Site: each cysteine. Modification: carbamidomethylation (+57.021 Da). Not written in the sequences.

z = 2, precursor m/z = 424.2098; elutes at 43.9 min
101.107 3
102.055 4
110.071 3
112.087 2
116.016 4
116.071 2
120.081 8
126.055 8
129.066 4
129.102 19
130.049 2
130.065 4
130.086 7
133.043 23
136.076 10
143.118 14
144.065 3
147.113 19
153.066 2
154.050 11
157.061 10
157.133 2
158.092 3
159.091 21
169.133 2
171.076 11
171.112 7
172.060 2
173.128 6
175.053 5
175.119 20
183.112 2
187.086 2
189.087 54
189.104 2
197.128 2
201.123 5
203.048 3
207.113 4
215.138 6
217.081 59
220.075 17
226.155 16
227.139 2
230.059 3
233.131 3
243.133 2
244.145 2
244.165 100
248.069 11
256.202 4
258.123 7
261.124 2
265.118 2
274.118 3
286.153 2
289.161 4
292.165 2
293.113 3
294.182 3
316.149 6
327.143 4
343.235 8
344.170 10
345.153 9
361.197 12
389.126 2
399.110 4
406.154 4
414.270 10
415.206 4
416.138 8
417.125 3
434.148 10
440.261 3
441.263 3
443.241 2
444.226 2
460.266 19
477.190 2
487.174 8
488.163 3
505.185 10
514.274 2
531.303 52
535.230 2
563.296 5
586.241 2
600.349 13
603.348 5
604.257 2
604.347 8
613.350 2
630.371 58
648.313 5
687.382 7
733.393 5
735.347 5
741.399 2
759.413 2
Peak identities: y1 +K = 147.113 | y2 +P = 244.165 | y3 +V = 343.235 | y4 +A = 414.270 | y5 +W = 600.349 | y6 +S = 687.382 | b2 +CS = 248.069 | b3 +W = 434.148 | b4 +A = 505.185 | b5 +V = 604.257 | y1-H2O = 129.102 | y1-NH3 = 130.086 | y2-H2O = 226.155 | y2-NH3 = 227.139 | y5-NH3 2+ = 292.165 | b2-H2O = 230.059 | b3-H2O = 416.138 | b4-H2O = 487.174 | b5-H2O = 586.241 | a1 = 133.043 | a2 = 220.075 | a3 = 406.154 | a4 = 477.190 | prec-H2O 2+ = 415.206 | int. SWA-H2O = 327.143 | int. SWA = 345.153 | int. SWAV = 444.226 | imm K = 101.107 | imm W = 159.091
Peptide: CSWAVPK
Chance of being right: 99%
Also possible: nothing close
Mods: only the fixed ones
Molecular formula: C38H58N10O10S
Explained intensity: 39%
Measured neutral mass: 846.405 Da
Stretches of unproven order: none
Probable co-eluting peptide: SEVAVWR/2 at m/z 423.73, with y1 = 175.119 | b2 = 217.081 | b3 = 316.149 | y2 = 361.197 | y3 = 460.266 | y4 = 531.303 | y5 = 630.371 | y6 = 759.413

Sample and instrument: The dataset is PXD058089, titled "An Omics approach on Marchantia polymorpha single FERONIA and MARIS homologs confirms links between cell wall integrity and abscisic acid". The sample material stems from Marchantia polymorpha. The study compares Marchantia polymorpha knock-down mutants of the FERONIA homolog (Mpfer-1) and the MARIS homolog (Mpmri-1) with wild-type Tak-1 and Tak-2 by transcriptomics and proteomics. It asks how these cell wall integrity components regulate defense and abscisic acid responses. Sample conditions: run type: fraction series; material: thallus with rhizoids; pooled conditions: Tak-1, Tak-2, Mpfer-1, Mpmri-1; extract: strong cation exchange fractionation; fraction: SCX fraction 7. Cleavage enzyme: trypsin. Instrument used: Q Exactive Plus. Fragmentation used: HCD.